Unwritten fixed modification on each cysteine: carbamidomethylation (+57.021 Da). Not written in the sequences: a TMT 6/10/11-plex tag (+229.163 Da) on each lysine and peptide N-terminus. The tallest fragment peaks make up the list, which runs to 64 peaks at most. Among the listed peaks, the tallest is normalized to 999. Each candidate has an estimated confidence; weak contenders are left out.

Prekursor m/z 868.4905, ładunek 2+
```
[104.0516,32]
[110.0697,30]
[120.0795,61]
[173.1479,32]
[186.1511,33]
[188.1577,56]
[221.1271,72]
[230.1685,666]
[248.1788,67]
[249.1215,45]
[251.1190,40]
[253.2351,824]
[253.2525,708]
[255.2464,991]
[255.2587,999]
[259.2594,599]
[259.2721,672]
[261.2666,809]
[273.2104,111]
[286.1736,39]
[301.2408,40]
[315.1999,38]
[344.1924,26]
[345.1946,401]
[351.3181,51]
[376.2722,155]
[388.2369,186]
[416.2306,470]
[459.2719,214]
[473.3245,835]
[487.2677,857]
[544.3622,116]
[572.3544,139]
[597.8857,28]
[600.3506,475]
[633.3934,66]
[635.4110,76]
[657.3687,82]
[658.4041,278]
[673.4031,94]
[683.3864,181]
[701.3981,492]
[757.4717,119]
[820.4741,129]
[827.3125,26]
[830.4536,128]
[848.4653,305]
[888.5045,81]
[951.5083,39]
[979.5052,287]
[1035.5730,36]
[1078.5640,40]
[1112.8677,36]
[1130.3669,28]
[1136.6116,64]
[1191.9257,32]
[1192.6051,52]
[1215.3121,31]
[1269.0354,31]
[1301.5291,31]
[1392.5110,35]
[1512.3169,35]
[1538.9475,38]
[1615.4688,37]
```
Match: DAALTFMVGGAPK
Est. probability: 99%
Modified residues: only the fixed ones
Elemental formula: C73[13C]8H132N16[15N]2O21S
Calculated mass: 1734.9744 Da
Precursor mass error: -4.6 ppm
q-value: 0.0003
Protein match: 3-hydroxyisobutyrate dehydrogenase (MGAL_10B085375, A0A8B6EHW7)
Protein positions: 172-184
Organism: Mytilus galloprovincialis
Observed mass: 1734.966 Da
Order not shown by the fragments: none
Matched peaks:
```
[104.0516,32] = M immonium
[110.0697,30] = none
[120.0795,61] = F immonium
[173.1479,32] = none
[186.1511,33] = none
[188.1577,56] = none
[221.1271,72] = int. TF-CO
[230.1685,666] = tag ion
[248.1788,67] = none
[249.1215,45] = int. TF
[251.1190,40] = none
[253.2351,824] = none
[253.2525,708] = none
[255.2464,991] = none
[255.2587,999] = none
[259.2594,599] = none
[259.2721,672] = none
[261.2666,809] = none
[273.2104,111] = none
[286.1736,39] = int. ALT
[301.2408,40] = none
[315.1999,38] = none
[344.1924,26] = none
[345.1946,401] = b1+
[351.3181,51] = none
[376.2722,155] = y1+
[388.2369,186] = a2+
[416.2306,470] = b2+
[459.2719,214] = a3+
[473.3245,835] = y2+
[487.2677,857] = b3+
[544.3622,116] = y3+
[572.3544,139] = a4+
[597.8857,28] = none
[600.3506,475] = b4+
[633.3934,66] = none
[635.4110,76] = none
[657.3687,82] = none
[658.4041,278] = y5+
[673.4031,94] = a5+
[683.3864,181] = b5-H2O+
[701.3981,492] = b5+
[757.4717,119] = y6+
[820.4741,129] = a6+
[827.3125,26] = none
[830.4536,128] = b6-H2O+
[848.4653,305] = b6+
[888.5045,81] = y7+
[951.5083,39] = a7+
[979.5052,287] = b7+
[1035.5730,36] = y8+
[1078.5640,40] = b8+
[1112.8677,36] = none
[1130.3669,28] = none
[1136.6116,64] = none
[1191.9257,32] = none
[1192.6051,52] = b10+
[1215.3121,31] = none
[1269.0354,31] = none
[1301.5291,31] = none
[1392.5110,35] = none
[1512.3169,35] = none
[1538.9475,38] = none
[1615.4688,37] = none
```

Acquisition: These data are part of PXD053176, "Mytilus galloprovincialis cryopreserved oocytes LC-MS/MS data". This sample is of Mytilus galloprovincialis origin. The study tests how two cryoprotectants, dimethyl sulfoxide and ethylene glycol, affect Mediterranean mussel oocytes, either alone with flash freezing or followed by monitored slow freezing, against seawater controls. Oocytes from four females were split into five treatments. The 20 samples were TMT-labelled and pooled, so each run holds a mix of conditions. The protease here was trypsin. Data acquired on LTQ Orbitrap Elite.